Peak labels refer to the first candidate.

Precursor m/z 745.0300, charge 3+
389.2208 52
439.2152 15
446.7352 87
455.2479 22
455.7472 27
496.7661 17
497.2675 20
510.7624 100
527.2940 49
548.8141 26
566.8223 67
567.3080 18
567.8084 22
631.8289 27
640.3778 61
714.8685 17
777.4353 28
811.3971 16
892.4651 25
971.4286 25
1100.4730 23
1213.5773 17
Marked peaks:
mz,ion
439.22,y3 +YEK
971.43,y8
1100.47,y9 +E
527.29,b4
640.38,b5 +I
777.44,b6 +H
389.22,b6++
892.47,b7 +D
446.74,b7++
510.76,b8++ +Q
567.31,b9++ +L
631.83,b10++ +E
567.81,b9++ M+1
First choice: RIQEIHDQLETTNSEYEK - 90%
Backbone bonds with an ion: 8 of 17; Precursor neutral mass: 2232.068 Da

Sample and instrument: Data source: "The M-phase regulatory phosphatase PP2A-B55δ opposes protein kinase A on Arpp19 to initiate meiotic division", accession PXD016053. The sample is from Xenopus laevis. Digestion of the proteins employed trypsin. The experiment used Q Exactive Plus as its mass spectrometer.